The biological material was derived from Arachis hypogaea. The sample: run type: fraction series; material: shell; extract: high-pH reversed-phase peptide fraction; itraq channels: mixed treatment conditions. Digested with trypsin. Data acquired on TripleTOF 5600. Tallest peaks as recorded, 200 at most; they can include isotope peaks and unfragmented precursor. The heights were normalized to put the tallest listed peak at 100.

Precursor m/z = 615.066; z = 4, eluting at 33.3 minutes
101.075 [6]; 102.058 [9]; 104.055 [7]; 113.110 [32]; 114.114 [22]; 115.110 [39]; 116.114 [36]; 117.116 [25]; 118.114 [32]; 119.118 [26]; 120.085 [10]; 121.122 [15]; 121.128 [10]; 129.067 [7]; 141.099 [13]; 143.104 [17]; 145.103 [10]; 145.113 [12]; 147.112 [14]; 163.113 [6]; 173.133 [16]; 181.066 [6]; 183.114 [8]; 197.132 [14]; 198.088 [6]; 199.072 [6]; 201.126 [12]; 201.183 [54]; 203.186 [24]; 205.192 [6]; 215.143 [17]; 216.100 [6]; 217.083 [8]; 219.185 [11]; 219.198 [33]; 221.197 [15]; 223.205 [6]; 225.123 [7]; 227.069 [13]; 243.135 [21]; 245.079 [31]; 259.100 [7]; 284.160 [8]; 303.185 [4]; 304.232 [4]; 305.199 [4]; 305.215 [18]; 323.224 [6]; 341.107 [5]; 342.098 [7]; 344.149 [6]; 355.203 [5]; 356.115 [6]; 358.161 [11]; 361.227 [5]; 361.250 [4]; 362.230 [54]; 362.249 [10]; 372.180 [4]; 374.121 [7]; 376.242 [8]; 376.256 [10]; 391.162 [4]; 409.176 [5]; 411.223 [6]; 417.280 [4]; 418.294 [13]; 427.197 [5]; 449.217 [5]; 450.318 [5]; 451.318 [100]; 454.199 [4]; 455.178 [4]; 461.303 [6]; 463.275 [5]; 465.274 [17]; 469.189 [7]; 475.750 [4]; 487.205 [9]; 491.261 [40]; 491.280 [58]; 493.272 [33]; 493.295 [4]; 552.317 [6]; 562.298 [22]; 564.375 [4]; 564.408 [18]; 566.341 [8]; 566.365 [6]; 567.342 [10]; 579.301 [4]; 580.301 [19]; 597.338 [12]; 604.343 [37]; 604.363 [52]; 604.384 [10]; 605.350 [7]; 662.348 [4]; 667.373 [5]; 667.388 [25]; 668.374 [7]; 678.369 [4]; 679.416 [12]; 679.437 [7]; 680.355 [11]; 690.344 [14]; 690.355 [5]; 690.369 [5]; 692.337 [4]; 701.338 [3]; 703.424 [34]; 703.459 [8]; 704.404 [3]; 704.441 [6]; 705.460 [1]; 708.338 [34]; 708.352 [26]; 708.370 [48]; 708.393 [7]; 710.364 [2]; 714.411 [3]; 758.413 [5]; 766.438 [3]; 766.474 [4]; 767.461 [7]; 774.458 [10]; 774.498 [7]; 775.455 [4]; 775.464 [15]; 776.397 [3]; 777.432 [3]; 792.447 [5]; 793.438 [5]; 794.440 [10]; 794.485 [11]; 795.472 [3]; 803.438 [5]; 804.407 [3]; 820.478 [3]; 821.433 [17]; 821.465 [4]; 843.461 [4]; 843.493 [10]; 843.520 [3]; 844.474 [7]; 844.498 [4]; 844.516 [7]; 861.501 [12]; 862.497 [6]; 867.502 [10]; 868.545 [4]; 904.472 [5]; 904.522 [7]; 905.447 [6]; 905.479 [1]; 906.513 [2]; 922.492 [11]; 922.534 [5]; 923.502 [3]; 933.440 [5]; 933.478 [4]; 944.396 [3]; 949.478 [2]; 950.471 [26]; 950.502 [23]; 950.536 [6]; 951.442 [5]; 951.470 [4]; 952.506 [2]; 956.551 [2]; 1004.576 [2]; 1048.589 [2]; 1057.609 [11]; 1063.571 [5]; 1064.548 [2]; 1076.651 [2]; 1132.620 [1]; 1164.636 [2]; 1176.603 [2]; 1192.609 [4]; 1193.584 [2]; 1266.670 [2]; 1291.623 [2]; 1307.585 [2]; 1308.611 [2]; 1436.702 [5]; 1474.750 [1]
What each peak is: 451.318 = y1 | 362.230 = b1 | 708.370 = b4 | 115.110 = tag reporter | 116.114 = tag reporter | 493.272 = b2 | 118.114 = tag reporter | 113.110 = tag reporter | 119.118 = tag reporter | 117.116 = tag reporter | 950.502 = b6 | 114.114 = tag reporter | 562.298 = b3-H2O | 580.301 = b3 | 564.408 = y2 | 305.215 = cleaved tag | 465.274 = a2 | 821.433 = b5 | 121.122 = tag reporter | 358.161 = int(LED) | 922.492 = a6 | 487.205 = int(ELED) | 679.437 = y3 | 374.121 = int(EDE) | 904.522 = y5-H2O | 104.055 = imm M | 552.317 = a3 | 690.355 = b4-H2O | 1436.702 = b10 | 803.438 = b5-H2O | 1063.571 = b7 | 1192.609 = b8 | 933.478 = b6-NH3 | 804.407 = b5-NH3 | 923.502 = a6 iso1 | 777.432 = y4-NH3 | 1004.576 = y6-NH3 | 1132.620 = y7-H2O
Putative peptide: (itraq8)-GMSQLELEDEVQDDLK(itraq8) - confident
Modified residues: an iTRAQ 8-plex tag on the N-terminus and an iTRAQ 8-plex tag on K16; Chemical formula: C90[13C]14H173N25[15N]2O38S; Calculated mass: 2456.2566 Da; Intensity explained: 34%; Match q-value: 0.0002; Observed mass: 2456.235 Da; Residues whose order the peaks leave open: D9-E10, V11-D13